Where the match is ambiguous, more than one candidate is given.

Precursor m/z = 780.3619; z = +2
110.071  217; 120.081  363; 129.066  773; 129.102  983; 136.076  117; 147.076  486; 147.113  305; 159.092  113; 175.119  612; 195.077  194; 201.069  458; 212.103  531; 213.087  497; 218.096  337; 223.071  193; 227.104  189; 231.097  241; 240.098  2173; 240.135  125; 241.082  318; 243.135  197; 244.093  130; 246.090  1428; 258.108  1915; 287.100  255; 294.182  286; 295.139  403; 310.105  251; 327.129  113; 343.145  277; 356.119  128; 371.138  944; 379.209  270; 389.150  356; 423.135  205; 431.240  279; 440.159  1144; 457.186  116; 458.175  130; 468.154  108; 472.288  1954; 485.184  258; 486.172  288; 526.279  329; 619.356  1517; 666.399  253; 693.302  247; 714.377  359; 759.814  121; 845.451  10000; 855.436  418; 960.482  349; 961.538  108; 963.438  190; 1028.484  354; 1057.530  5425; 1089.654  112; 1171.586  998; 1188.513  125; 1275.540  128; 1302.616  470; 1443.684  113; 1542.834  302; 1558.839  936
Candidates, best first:
1) EQMNPDPEFPTVR - high, 99%
Molecular formula: C67H102N18O23S
Error: +0.4 ppm
Matched intensity: 71%
Source protein: Phosphoglucomutase-2 (NEMVEDRAFT_v1g163252, A7RVP4)
Protein's organism: Nematostella vectensis
Precursor neutral mass: 1558.709 Da
Stretches of unproven order: E1-Q2, P7-E8, P10-V12
Labelled peaks:
110.071  217 (n/a); 120.081  363 (imm(F)); 129.066  773 (n/a); 129.102  983 (n/a); 136.076  117 (n/a); 147.076  486 (n/a); 147.113  305 (n/a); 159.092  113 (n/a); 175.119  612 (y1); 195.077  194 (n/a); 201.069  458 (n/a); 212.103  531 (internal NP); 213.087  497 (internal PD); 218.096  337 (internal MN-CO); 223.071  193 (n/a); 227.104  189 (internal PE); 231.097  241 (n/a); 240.098  2173 (b2-H2O); 240.135  125 (n/a); 241.082  318 (b2-NH3); 243.135  197 (n/a); 244.093  130 (n/a); 246.090  1428 (internal MN); 258.108  1915 (b2); 287.100  255 (n/a); 294.182  286 (n/a); 295.139  403 (n/a); 310.105  251 (n/a); 327.129  113 (internal NPD); 343.145  277 (internal MNP); 356.119  128 (n/a); 371.138  944 (b3-H2O); 379.209  270 (n/a); 389.150  356 (b3); 423.135  205 (n/a); 431.240  279 (n/a); 440.159  1144 (n/a); 457.186  116 (n/a); 458.175  130 (n/a); 468.154  108 (n/a); 472.288  1954 (y4); 485.184  258 (b4-H2O); 486.172  288 (n/a); 526.279  329 (n/a); 619.356  1517 (y5); 666.399  253 (n/a); 693.302  247 (n/a); 714.377  359 (n/a); 759.814  121 (n/a); 845.451  10000 (y7); 855.436  418 (n/a); 960.482  349 (y8); 961.538  108 (n/a); 963.438  190 (n/a); 1028.484  354 (n/a); 1057.530  5425 (y9); 1089.654  112 (n/a); 1171.586  998 (y10); 1188.513  125 (n/a); 1275.540  128 (n/a); 1302.616  470 (y11); 1443.684  113 (n/a); 1542.834  302 (n/a); 1558.839  936 (n/a)

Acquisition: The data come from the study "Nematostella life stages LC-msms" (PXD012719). The sample derives from Nematostella vectensis. Cleavage enzyme: trypsin. The peptides were measured on Q Exactive. These are deconvoluted peaks, so an ion of higher charge, the precursor included, can appear at its 1+ m/z.